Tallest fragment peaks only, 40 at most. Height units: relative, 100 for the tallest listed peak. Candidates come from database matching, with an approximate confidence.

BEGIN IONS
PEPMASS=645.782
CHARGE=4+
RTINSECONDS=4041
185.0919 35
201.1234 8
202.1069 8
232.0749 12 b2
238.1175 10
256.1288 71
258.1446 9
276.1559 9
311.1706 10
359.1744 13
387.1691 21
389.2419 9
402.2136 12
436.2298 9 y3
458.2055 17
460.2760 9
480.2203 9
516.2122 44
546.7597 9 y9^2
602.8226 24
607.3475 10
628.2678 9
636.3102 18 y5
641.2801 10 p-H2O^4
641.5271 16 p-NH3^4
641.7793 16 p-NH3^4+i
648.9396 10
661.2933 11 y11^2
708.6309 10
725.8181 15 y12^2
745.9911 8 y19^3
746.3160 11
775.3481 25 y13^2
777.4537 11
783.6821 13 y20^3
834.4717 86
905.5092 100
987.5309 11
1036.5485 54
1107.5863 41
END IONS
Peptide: AC[+57.0215]LISLGYDVENDRQGDAEFNR + a calcium ion in place of two protons (+37.947 Da) (site open)
Confidence: 40%

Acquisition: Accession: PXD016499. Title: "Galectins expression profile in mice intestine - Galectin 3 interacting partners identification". The sample material stems from Mus musculus. Recorded for this sample: strain: C57BL/6; material: jejunum enterocytes. Protease used: trypsin. Dissociation method: HCD.